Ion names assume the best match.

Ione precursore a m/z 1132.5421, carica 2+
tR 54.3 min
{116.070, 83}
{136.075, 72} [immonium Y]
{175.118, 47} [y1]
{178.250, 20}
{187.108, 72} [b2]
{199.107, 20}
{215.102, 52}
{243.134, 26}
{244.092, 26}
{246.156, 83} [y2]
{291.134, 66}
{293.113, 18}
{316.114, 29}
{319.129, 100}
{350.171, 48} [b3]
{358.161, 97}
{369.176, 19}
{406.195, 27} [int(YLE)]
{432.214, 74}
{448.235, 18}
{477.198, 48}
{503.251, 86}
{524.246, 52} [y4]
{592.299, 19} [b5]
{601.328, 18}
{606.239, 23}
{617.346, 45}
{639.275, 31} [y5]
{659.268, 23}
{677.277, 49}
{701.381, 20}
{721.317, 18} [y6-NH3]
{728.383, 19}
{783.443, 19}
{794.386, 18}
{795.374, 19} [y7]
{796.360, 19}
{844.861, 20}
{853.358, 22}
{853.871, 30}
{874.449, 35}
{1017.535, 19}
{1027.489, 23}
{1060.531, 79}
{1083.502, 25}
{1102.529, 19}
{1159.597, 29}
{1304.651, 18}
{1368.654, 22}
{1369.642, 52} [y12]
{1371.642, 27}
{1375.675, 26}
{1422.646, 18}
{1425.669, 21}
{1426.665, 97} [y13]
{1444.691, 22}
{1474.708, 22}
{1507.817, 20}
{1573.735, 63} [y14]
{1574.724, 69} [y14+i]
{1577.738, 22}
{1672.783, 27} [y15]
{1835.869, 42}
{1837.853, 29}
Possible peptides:
  SVYLEVFGPSNYIGVN(deam)YDAR (confidence 98%)
Precursor error: -4.4 ppm | Matched intensity: 33% | Bonds covered: 11 of 19 | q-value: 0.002 | Order taken from the database: S1-V2, L4-E5, P9-I13, G14-V15, Y17-D18

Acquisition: Sample species: Prevotella intermedia ATCC 25611 = DSM 20706. The sample: strain: ATCC 25611. Proteins were cut into peptides with trypsin. Tandem mass spectra were obtained on Orbitrap Fusion Lumos.